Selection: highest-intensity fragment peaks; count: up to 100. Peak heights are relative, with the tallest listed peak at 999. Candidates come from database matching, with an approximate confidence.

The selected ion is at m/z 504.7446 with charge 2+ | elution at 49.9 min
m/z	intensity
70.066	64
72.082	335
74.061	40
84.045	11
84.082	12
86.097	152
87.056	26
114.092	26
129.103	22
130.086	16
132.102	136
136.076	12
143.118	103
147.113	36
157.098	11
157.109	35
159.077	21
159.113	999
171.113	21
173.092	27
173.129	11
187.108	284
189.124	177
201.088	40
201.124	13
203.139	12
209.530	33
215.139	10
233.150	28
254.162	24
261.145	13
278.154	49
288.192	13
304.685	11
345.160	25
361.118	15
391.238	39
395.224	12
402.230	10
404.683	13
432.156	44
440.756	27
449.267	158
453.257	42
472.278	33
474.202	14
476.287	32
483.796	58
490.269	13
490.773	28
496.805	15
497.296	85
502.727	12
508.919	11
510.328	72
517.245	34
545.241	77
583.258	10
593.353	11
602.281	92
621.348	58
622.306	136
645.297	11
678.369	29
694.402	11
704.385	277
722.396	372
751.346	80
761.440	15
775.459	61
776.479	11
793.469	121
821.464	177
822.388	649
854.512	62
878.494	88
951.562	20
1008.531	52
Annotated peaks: {"147.11": "y1+", "278.15": "y2+", "391.24": "y3+", "622.31": "y5+", "751.35": "y6+", "822.39": "y7+", "187.11": "b2+", "129.10": "y1-H2O+", "130.09": "y1-NH3+", "159.11": "a2+", "143.12": "internal VA-CO", "171.11": "internal VA", "173.09": "internal AE-CO", "201.09": "internal AE", "345.16": "internal CQL", "361.12": "internal ECQ", "432.16": "internal AECQ", "474.20": "internal ECQL", "72.08": "imm V", "84.05": "imm E-H2O", "84.08": "imm K-NH3", "86.10": "imm L/I"}
Top candidate: SVAECQLMK
Probability correct: 0.99
Also possible: none in contention
Modified residues: none
Error: -3.3 ppm
Share of listed intensity explained: 51%
Bonds covered: 6 of 8
Organism: Homo sapiens
Precursor neutral mass: 1007.475 Da
Likely also present: RPQAPATVGL, 2+, precursor 505.29. Ions: y1+ 132.10, y2+ 189.12, b2+ 254.16, y3+ 288.19, b4+ 453.26, b6+ 621.35, b7+ 722.40, b8+ 821.46

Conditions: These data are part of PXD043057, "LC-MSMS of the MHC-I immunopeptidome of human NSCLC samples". This one is from Homo sapiens. Conditions of this sample: material: lung tumor tissue; clinical group: non-small cell lung carcinoma; extract: MHC class I immunoprecipitation (W6/32), eluted peptides. The workflow contained no protease digestion step. The peptides were measured on orbitrap.